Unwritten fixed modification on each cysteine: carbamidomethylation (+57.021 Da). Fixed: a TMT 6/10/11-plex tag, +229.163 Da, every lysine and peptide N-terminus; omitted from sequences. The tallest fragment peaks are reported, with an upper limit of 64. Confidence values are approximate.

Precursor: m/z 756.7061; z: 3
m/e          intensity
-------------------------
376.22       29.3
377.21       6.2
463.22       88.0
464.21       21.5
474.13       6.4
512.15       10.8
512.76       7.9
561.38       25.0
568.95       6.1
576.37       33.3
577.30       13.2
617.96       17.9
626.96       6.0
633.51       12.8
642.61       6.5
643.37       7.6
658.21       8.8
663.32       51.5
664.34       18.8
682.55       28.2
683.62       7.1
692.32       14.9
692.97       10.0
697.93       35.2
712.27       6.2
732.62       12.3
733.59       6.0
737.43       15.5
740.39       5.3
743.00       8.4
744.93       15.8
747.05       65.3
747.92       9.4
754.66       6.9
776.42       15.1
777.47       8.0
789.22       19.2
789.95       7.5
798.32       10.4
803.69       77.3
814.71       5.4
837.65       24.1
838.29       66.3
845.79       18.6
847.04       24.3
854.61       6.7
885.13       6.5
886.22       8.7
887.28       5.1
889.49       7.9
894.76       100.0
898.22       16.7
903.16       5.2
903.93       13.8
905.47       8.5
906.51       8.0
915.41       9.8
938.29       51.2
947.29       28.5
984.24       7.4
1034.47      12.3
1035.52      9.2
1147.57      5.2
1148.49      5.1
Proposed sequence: EDS[Phospho]DEVHLEELSLSK (0.99)
PTMs: phosphorylation on S3
Elemental formula: C88[13C]8H157N20[15N]2O38P
Bonds covered: 11 of 14
Species: Homo sapiens
Order not fixed by the main ion series: E1-D2, S3-E5
Fragment assignments: y2 463.22, b11²⁺ 803.69, b10²⁺ 747.05, y4 663.32, b10-H3PO4²⁺ 697.93, y3 576.37, y1 376.22, b9²⁺ 682.55, b7²⁺ 561.38, b12²⁺ 847.04, y2 M+1 464.21, y4 M+1 664.34, b8²⁺ 617.96, y13²⁺ or b14-H3PO4²⁺ 898.22, y5 776.42, y10²⁺ 692.32, y3 M+1 577.30, b9-H3PO4²⁺ 633.51, y7 1034.47, b7-H3PO4²⁺ 512.15, b12-H3PO4²⁺ 798.32, y7 M+1 1035.52, b4-H3PO4 658.21, y6 905.47, y5 M+1 777.47, b6 984.24, b13-H3PO4²⁺ 854.61, b5 885.13, b2 474.13, y1 M+1 377.21, b8-H3PO4²⁺ 568.95, y8 1147.57

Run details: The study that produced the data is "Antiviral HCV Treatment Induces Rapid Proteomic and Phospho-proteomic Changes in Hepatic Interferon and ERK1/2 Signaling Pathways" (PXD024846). Material from Homo sapiens was analysed. Sample details: material: liver biopsy; clinical group: chronic hepatitis C virus infection; treatment: before and after direct-acting antiviral therapy mixed in TMT plex. Acquisition was done on Orbitrap Fusion. Fragment tolerance: 0.5 m/z.